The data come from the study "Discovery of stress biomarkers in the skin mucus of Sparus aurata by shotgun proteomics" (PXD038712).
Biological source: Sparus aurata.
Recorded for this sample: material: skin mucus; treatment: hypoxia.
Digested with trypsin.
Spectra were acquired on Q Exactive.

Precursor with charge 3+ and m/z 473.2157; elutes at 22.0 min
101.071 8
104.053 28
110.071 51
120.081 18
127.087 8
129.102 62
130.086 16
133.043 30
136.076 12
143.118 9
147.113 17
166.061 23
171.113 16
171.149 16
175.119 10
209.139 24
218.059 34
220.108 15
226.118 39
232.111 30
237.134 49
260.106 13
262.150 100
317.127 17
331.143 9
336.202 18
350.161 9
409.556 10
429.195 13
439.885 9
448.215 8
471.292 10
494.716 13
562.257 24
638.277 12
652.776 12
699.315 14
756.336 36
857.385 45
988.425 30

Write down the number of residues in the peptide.
Residues: 13.

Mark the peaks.
175.119 -> y_1 | 262.150 -> y_2 | 448.215 -> y_4 | 562.257 -> y_5 | 699.315 -> y_6 | 350.161 -> y_6^2 | 756.336 -> y_7 | 857.385 -> y_8 | 429.195 -> y_8^2 | 988.425 -> y_9 | 494.716 -> y_9^2 | 652.776 -> y_12^2 | 171.113 -> b_2 | 331.143 -> b_3 | 143.118 -> a_2 | 218.059 -> int. GC[+57.0215] | 232.111 -> int. C[+57.0215]V-28 | 260.106 -> int. C[+57.0215]V | 317.127 -> int. GC[+57.0215]V | 104.053 -> immonium M | 110.071 -> immonium H | 133.043 -> immonium C(cam)

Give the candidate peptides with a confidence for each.
IGC[+57.0215]VMTGHNADSR
Match confidence: confident

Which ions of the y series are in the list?
y1, y2, y4, y5, y6, y7, y8, y9 and y12.

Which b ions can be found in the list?
b2 and b3.